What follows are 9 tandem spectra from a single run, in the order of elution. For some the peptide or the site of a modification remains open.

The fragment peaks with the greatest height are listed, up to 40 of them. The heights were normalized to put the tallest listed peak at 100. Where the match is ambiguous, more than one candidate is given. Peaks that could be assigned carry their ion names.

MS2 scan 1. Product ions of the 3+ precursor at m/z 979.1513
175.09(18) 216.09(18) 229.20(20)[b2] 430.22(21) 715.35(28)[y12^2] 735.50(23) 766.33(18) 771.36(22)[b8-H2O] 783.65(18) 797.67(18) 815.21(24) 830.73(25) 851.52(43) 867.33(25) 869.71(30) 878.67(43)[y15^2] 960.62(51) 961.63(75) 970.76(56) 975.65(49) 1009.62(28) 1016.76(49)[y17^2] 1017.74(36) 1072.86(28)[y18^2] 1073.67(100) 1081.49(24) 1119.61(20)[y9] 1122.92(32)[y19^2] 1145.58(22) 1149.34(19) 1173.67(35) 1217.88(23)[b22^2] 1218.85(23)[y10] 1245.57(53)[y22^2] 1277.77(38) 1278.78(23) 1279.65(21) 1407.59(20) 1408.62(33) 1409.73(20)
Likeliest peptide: IDSESGTVIM(+15.99)EPTQPNVHEQLINHTK with an M+2 precursor
Confidence in the match: 85%
Also possible: something unlisted, 15%
Elemental formula: C124H201N35O45S
Observed mass: 2934.432 Da (M+2 peak)

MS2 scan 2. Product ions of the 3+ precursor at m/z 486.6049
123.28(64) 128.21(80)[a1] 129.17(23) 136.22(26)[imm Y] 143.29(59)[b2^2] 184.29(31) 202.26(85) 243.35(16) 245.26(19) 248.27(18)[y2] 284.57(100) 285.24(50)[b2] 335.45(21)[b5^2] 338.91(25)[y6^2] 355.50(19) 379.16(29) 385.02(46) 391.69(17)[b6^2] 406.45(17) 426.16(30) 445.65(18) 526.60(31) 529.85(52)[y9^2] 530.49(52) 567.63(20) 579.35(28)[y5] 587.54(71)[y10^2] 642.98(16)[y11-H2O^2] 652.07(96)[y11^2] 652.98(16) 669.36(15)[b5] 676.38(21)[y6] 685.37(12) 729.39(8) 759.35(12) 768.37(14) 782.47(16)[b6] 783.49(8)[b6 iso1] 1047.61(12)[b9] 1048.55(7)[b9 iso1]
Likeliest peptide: (+42.01)-LEDLRIPPAYTK
Confidence in the match: 70%
Also possible: something unlisted, 30%
Observed mass: 1456.793 Da

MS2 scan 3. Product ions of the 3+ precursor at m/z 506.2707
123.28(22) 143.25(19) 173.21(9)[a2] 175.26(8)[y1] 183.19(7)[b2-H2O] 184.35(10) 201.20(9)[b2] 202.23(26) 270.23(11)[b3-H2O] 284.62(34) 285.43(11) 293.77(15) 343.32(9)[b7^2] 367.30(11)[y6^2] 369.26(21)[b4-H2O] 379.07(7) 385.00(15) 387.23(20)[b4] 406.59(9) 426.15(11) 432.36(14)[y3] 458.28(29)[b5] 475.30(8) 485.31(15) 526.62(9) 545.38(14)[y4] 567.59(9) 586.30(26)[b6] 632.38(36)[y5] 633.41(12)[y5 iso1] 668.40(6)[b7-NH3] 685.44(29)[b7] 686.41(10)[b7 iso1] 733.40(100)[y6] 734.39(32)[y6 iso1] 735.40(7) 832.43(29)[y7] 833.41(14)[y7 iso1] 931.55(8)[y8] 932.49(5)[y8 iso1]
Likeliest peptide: (+42.01)-ASSVAQVVTSLQER
Confidence in the match: 85%
Also possible: something unlisted, 15%
Elemental formula: C63H109N19O24
Observed mass: 1515.790 Da

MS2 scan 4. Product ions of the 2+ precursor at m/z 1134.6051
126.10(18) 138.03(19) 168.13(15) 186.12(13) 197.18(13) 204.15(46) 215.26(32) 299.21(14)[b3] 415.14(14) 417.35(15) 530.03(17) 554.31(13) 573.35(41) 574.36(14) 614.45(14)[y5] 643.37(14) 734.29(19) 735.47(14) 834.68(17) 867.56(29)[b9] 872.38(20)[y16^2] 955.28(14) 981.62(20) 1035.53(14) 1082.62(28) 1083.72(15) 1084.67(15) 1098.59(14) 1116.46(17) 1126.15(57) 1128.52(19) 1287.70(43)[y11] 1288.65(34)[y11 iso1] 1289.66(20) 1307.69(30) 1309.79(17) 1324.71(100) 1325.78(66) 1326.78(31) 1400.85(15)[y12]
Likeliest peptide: VAQLLADGVIPNEYGINPQQK with an M+1 precursor
Confidence in the match: 65%
Also possible: something unlisted, 35%
Observed mass: 2267.196 Da (M+1 peak)

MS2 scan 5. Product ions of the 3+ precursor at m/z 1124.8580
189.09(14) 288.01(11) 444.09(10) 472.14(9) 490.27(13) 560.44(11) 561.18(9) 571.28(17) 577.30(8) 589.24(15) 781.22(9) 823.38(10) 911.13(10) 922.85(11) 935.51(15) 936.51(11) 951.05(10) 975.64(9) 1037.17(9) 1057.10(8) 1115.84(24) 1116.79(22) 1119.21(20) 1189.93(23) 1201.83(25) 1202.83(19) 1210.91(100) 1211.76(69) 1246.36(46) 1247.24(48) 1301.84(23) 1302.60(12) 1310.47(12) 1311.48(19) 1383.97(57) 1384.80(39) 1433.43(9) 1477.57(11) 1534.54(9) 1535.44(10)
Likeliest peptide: no peptide assigned
Observed mass: 3371.552 Da

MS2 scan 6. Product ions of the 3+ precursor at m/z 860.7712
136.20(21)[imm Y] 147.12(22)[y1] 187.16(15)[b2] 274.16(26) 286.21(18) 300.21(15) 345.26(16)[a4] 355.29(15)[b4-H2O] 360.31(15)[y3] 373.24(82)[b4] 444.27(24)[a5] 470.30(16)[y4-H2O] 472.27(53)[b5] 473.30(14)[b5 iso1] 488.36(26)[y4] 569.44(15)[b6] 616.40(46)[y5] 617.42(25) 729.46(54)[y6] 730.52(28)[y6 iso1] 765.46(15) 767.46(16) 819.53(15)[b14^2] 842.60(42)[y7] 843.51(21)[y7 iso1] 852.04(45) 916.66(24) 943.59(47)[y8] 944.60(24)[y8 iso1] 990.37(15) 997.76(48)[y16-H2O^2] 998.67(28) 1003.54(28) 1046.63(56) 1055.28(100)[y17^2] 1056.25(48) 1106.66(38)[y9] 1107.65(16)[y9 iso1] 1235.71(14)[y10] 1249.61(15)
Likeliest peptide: VSGEVPW(+15.99)FGIEQEYTLLQQNVK
Confidence in the match: 60%
Also possible: VSGEVP(+15.99)WFGIEQEYTLLQQNVK, 15%; something unlisted, 25%
Positional isomers that this scan does not fully resolve.
Observed mass: 2579.292 Da

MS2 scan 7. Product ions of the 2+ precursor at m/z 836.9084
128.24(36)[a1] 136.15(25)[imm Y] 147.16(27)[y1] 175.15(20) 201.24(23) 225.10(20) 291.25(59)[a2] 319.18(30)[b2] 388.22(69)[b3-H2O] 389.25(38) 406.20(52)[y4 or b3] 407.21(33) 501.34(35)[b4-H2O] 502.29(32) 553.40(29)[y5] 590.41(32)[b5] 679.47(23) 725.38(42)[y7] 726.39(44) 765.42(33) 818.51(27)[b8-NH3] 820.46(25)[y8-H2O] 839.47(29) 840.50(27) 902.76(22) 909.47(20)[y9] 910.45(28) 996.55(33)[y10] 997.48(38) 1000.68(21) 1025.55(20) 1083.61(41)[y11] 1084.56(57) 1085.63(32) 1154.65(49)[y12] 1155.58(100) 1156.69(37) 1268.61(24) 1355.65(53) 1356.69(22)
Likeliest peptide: (+42.01)-LYSIASSAIGDFGDSK
Confidence in the match: 75%
Also possible: something unlisted, 25%
Observed mass: 1671.802 Da

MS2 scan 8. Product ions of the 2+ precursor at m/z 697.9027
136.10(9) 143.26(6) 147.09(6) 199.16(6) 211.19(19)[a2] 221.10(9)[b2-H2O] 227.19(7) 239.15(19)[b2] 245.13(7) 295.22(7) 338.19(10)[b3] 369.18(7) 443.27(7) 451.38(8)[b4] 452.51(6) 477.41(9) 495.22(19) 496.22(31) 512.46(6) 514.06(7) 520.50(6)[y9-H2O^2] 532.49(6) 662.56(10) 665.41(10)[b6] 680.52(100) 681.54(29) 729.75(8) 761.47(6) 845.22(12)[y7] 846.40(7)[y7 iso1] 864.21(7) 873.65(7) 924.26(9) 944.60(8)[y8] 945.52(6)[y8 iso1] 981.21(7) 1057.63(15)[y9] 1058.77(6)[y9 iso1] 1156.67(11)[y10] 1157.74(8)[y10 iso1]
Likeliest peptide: (+26.02)-LVVIVDVVDQNR
Confidence in the match: 85%
Also possible: something unlisted, 15%
Observed mass: 1393.791 Da

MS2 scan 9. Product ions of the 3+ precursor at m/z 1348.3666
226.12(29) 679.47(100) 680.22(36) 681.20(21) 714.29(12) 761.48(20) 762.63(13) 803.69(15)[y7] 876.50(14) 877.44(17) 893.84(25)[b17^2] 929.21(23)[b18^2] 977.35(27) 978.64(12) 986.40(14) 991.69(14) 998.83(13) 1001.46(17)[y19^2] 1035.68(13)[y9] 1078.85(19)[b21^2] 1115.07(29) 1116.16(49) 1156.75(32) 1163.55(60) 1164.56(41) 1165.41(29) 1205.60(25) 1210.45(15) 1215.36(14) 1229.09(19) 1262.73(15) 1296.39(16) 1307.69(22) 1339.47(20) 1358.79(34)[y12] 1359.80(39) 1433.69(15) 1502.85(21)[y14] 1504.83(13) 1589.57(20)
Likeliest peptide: ISPILLTTADFSHGANFAIADATVLGSPPETMTLSQQVK with an M+1 precursor
Confidence in the match: 80%
Also possible: ISPILLTTADFSHGAN(+0.98)FAIADATVLGSPPETMTLSQQVK, 10%
The 1 Da shift has two readings: isotope or deamidation.
Observed mass: 4042.078 Da (M+1 peak)

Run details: The specimen is from Arabidopsis thaliana. Affinity purification-mass spectrometry was used to identify proteins interacting with the Arabidopsis histone H3K4 methyltransferase SDG2 and the COMPASS-like subunit S2Lb. Immunoprecipitates from myc-SDG2 and S2Lb-GFP expressing seedlings were compared with wild-type seedling controls across biological replicates. Recorded for this sample: material: seedlings; time: 10 days old. The protein sample was treated with trypsin for digestion. Instrument of acquisition: Orbitrap Fusion. Fragment m/z values are accurate only to about 0.5.